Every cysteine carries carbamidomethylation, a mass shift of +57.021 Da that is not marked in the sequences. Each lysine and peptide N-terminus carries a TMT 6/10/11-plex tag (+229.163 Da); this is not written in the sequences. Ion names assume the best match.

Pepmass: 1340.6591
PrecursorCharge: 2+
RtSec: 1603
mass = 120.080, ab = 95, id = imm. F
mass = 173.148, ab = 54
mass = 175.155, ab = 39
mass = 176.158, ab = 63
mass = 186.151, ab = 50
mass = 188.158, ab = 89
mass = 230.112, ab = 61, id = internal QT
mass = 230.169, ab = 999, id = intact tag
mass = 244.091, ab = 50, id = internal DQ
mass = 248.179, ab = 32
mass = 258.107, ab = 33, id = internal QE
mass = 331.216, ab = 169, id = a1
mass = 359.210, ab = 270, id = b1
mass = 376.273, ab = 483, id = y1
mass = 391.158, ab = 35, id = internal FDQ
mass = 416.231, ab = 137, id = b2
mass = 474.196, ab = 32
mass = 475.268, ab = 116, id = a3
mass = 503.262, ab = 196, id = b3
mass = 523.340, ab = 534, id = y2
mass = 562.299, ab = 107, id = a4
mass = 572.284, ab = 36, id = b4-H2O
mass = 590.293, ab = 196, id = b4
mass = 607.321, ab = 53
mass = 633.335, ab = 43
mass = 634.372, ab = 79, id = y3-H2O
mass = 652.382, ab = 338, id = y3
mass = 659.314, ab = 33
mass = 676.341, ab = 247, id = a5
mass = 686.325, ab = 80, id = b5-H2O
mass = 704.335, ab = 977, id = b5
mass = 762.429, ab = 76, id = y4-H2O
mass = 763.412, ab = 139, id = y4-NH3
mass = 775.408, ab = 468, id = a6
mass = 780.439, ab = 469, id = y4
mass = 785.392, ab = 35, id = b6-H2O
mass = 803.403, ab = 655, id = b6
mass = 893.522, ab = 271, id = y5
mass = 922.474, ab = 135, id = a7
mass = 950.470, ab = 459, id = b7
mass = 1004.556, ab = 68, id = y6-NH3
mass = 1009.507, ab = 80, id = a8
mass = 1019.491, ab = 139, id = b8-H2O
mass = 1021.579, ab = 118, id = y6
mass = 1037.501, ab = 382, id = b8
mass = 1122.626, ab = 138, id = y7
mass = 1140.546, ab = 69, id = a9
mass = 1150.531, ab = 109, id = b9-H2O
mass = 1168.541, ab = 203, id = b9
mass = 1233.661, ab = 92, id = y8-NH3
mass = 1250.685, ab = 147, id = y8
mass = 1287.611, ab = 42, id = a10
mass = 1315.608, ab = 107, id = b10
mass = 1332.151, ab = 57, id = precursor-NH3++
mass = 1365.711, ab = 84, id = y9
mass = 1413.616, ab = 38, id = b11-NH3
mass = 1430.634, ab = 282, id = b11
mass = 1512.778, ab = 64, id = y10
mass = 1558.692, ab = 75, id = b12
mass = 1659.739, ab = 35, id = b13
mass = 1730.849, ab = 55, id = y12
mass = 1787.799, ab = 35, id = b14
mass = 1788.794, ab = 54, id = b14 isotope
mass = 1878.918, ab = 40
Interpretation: EGSSNVFSMFDQTQIQEFK (very high, 99%)
Modified residues: only the fixed ones
Elemental formula: C113[13C]8H184N26[15N]2O38S
Explained intensity: 95%
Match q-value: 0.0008
Precursor neutral mass: 2679.304 Da
Stretches of unproven order: none

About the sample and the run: They suggest casein labelled with tandem mass tags (TMT) and measured in four runs, possibly as a method or standard test. Cleavage enzyme: trypsin. Method used for fragmentation: HCD.